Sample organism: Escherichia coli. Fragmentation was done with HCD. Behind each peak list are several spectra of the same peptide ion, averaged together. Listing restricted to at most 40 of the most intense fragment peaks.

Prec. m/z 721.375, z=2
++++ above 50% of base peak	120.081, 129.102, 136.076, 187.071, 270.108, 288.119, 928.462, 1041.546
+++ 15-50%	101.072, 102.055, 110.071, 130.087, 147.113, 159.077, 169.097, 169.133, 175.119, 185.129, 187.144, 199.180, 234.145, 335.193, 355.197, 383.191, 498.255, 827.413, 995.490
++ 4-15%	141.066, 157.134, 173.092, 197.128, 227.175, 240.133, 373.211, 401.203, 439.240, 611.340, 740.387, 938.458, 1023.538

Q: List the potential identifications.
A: GETILTSELYTSK
ID confidence: 99%
Other possibilities: nothing close

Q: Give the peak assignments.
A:
y1: 147.113
y2: 234.145
y3: 335.193
y4: 498.255
y5: 611.340
y6: 740.387
y7: 827.413
y8: 928.462
y9: 1041.546
b2: 187.071
b3: 288.119
b4: 401.203
y1-H2O: 129.102
y1-NH3: 130.087
y9-H2O: 1023.538
b3-H2O: 270.108
b4-H2O: 383.191
a2: 159.077
a4: 373.211
internal IL-CO: 199.180
internal IL: 227.175
immonium E: 102.055
immonium Y: 136.076

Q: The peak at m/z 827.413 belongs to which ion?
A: m/z 827.413 is labelled y7, which refers to the last 7 residues (SELYTSK), charge 1+.

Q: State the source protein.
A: UPF0339 protein YegP (yegP, P76402), residues 24 to 36.

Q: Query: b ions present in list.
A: b2, b3 and b4.